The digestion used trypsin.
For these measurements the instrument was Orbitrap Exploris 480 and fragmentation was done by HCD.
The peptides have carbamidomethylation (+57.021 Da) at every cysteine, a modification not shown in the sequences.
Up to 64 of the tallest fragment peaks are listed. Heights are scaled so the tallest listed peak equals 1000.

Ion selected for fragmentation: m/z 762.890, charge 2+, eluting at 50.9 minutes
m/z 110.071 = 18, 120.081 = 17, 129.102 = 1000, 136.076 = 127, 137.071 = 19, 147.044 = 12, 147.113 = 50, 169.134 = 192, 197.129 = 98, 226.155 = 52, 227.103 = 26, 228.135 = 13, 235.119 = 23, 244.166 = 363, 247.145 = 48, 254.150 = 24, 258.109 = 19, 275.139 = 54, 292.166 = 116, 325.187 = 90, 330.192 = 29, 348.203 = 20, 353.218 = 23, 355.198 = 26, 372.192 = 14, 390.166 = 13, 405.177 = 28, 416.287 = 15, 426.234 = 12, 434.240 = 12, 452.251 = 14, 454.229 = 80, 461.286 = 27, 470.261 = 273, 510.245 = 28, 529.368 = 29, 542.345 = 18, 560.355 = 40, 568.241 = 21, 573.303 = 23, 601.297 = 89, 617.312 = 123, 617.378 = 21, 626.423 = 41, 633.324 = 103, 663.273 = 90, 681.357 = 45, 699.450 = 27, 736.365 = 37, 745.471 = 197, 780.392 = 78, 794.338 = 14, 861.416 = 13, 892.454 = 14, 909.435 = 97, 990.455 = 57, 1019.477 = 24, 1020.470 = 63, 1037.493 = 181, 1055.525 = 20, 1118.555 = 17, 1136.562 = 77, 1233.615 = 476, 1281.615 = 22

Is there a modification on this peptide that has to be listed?
The answer is no.

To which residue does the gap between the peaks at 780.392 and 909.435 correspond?
The gap equals 129.043 and corresponds to glutamate (E), which has a residue mass of 129.043.

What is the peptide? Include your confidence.
YKPVQEFYPEPK (very strong, 99%)

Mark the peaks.
147.113 -> y1 +K; 244.166 -> y2 +P; 470.261 -> y4 +PE; 633.324 -> y5 +Y; 780.392 -> y6 +F; 909.435 -> y7 +E; 1037.493 -> y8 +Q; 1136.562 -> y9 +V; 1233.615 -> y10 +P; 617.312 -> y10^2; 681.357 -> y11^2 +K; 292.166 -> b2 +YK; 892.454 -> b7; 1055.525 -> b8 +Y; 1281.615 -> b10 +PE; 129.102 -> y1-18; 226.155 -> y2-18; 355.198 -> y3-18; 452.251 -> y4-18; 1019.477 -> y8-18; 1020.470 -> y8-17; 510.245 -> y8-18^2; 1118.555 -> y9-18; 275.139 -> b2-17; 372.192 -> b3-17; 169.134 -> int(PV-28); 197.129 -> int(PV); 227.103 -> int(PE); 228.135 -> int(VQ); 258.109 -> int(QE); 325.187 -> int(PVQ); 390.166 -> int(YPE); 405.177 -> int(QEF); 454.229 -> int(PVQE); 568.241 -> int(QEFY); 601.297 -> int(PVQEF); 120.081 -> imm F; 136.076 -> imm Y

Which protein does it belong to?
Histidinol-phosphatase (GQ588_11445, A0A857DLE1), residues 185 to 196.